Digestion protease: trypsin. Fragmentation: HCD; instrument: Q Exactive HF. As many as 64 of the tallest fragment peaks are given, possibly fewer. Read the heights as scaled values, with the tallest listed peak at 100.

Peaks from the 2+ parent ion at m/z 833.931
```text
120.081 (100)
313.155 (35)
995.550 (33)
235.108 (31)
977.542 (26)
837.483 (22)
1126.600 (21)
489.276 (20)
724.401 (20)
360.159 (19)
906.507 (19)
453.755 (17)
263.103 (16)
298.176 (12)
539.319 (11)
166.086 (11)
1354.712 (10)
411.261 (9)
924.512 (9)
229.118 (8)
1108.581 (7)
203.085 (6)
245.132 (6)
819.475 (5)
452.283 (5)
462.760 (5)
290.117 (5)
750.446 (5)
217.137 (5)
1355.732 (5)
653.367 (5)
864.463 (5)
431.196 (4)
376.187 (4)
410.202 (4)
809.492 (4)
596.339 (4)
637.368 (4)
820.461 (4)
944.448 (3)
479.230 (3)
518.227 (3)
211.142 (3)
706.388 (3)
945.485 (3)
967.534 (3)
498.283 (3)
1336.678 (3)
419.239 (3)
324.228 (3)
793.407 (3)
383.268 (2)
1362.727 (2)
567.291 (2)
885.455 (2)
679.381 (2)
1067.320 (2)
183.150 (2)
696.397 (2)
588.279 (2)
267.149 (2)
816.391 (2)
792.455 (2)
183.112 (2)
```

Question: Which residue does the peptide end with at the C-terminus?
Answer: F (phenylalanine).

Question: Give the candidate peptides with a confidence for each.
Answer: SPLLQGGALSAMLDFF [99%]

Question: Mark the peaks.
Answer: 166.086: y1 +F, 313.155: y2 +F, 298.176: b3 +SPL, 411.261: b4 +L, 539.319: b5 +Q, 596.339: b6 +G, 653.367: b7 +G, 724.401: b8 +A, 837.483: b9 +L, 924.512: b10 +S, 995.550: b11 +A, 1126.600: b12 +M, 1354.712: b14 +LD, 706.388: b8-H2O, 819.475: b9-H2O, 820.461: b9-NH3, 906.507: b10-H2O, 977.542: b11-H2O, 1108.581: b12-H2O, 1336.678: b14-H2O, 383.268: a4, 809.492: a9, 183.150: internal PL-CO, 203.085: internal AM, 211.142: internal PL, 217.137: internal ML-CO, 229.118: internal LD, 235.108: internal DF-CO, 245.132: internal ML, 263.103: internal DF, 290.117: internal SAM, 324.228: internal PLL, 360.159: internal MLD, 376.187: internal LDF, 431.196: internal AMLD, 120.081: imm. F

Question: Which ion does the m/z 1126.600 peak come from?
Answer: Assignment for m/z 1126.600: b12, i.e. the first 12 residues (SPLLQGGALSAM), charge 1+.

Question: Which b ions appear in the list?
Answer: b3, b4, b5, b6, b7, b8, b9, b10, b11, b12 and b14.

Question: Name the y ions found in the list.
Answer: y1 and y2.

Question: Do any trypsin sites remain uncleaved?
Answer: No missed cleavages.